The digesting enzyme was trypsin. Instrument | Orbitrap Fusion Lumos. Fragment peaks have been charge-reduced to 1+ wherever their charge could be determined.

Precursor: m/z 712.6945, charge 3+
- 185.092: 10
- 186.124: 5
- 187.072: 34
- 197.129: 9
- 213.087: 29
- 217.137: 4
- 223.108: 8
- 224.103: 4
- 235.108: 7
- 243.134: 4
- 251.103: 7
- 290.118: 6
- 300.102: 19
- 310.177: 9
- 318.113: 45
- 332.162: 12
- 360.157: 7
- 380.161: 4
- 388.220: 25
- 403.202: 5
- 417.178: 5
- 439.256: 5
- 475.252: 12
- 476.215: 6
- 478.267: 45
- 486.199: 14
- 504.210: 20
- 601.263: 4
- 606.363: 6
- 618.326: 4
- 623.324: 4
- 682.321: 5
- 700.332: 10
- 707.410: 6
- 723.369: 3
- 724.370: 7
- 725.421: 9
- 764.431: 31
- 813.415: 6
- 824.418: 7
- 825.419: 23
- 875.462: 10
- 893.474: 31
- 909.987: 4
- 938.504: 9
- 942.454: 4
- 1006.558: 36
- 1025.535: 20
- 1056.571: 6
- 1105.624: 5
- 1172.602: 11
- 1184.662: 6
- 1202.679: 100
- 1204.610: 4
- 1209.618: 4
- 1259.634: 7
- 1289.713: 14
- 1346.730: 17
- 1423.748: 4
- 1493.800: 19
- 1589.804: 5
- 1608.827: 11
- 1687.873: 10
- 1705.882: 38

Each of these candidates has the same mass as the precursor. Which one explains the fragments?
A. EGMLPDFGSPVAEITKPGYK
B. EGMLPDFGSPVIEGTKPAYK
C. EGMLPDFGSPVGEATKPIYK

B, i.e. EGMLPDFGSPVIEGTKPAYK.

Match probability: 99%
Interpreted peaks:
- y11, 1202.679
- b3, 318.113
- y4, 478.267
- y16, 1705.882
- y9, 1006.558
- b2, 187.072
- y7, 764.431
- y8, 893.474
- internal-PD, 213.087
- internal-PDFGS, 504.210
- b3-H2O, 300.102
- y14, 1493.800
- y13, 1346.730
- y12, 1289.713
- internal-PAY, 332.162
- y15, 1608.827
- y8-H2O, 875.462
- y16-H2O, 1687.873
- internal-SP, 185.092
- internal-PV, 197.129
- y2, 310.177
- internal-AY, 235.108
- internal-PDF, 360.157
- y11-H2O, 1184.662
- y6, 707.410
- a3, 290.118
- y5, 606.363
- y10, 1105.624
- internal-PDFG, 417.178
- internal-PVIE, 439.256
- internal-IE, 243.134
- internal-PDFGSP, 601.263
- y17^2, 909.987